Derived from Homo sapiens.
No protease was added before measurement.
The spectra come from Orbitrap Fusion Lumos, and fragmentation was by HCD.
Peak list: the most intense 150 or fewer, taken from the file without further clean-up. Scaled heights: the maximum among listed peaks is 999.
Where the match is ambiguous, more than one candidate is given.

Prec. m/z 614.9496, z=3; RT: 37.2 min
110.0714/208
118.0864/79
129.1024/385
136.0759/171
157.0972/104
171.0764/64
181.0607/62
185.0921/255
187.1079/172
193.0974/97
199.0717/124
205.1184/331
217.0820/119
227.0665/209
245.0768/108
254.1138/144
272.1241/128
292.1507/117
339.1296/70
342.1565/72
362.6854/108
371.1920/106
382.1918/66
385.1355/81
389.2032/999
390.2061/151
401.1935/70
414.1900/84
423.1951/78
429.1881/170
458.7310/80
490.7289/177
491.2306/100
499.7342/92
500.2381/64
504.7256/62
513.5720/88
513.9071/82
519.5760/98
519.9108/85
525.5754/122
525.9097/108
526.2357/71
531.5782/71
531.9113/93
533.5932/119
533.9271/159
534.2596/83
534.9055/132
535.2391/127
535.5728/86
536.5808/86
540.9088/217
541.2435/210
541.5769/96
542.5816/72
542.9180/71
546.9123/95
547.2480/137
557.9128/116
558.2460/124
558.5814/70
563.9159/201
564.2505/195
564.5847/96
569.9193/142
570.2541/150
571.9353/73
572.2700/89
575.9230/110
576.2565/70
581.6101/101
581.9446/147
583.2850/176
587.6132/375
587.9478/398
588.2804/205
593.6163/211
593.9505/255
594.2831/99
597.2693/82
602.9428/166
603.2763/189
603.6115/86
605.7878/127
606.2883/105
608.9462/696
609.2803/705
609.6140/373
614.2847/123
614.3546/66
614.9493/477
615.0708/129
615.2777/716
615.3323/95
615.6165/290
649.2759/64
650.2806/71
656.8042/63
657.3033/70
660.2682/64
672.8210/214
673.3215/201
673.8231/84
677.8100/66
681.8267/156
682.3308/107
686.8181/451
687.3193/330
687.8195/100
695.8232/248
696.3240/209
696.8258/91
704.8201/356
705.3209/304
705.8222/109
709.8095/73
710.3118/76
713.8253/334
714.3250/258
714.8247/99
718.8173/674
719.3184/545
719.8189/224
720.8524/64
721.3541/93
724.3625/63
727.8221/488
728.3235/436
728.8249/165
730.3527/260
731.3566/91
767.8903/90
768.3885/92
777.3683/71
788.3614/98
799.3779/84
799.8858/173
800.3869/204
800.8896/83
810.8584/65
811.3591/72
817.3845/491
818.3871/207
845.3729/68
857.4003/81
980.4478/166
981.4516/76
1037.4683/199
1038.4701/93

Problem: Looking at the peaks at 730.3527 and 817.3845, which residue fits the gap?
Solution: The spacing of 87.0318 matches serine (S), whose residue mass is 87.0320.

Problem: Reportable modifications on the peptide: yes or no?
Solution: Yes, it carries oxidation on M6.

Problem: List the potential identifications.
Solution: EDGTKM(+15.99)KGYSFGHPSSV (confidence 0.99)

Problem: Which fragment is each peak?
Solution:
y1: 118.0864
y2: 205.1184
y3: 292.1507
y4: 389.2032
y6: 583.2850
y7: 730.3527
y8: 817.3845
y9: 980.4478
y9^2: 490.7289
y10: 1037.4683
y12^2: 656.8042
y13^2: 720.8524
y15^2: 799.8858
y15^3: 533.5932
y16^2: 857.4003
y16^3: 571.9353
b2: 245.0768
b13^2: 727.8221
y2-H2O: 187.1079
y4-H2O: 371.1920
y8-H2O: 799.3779
y15-CH4SO^2: 767.8903
b2-H2O: 227.0665
b4-H2O: 385.1355
b6-H2O: 660.2682
b7-H2O: 788.3614
b8-H2O^2: 423.1951
b9-H2O^2: 504.7256
b13-H2O^2: 718.8173
b15-H2O^2: 810.8584
b15-NH3^2: 811.3591
a2: 217.0820
precursor-CH4SO^3: 593.6163
precursor-H2O^3: 608.9462
precursor^3: 614.9493
int(PS-CO): 157.0972
int(PS): 185.0921
int(PSS-H2O): 254.1138
int(PSS): 272.1241
int(FGH): 342.1565
int(SFGH): 429.1881
imm H: 110.0714
imm Y: 136.0759
y4+i: 390.2061
y9^2+i: 491.2306
y15^3+i: 533.9271
y15^3+2i: 534.2596
y16^3+i: 572.2700
precursor-CH4SO^3+i: 593.9505
precursor-CH4SO^3+2i: 594.2831
precursor-H2O^3+i: 609.2803
precursor-H2O^3+2i: 609.6140
y12^2+i: 657.3033
b13-H2O^2+i: 719.3184
b13-H2O^2+2i: 719.8189
y13^2+i: 721.3541
b13^2+i: 728.3235
b13^2+2i: 728.8249
y7+i: 731.3566
y15-CH4SO^2+i: 768.3885
y15^2+i: 800.3869
y15^2+2i: 800.8896
y8+i: 818.3871
y9+i: 981.4516
y10+i: 1038.4701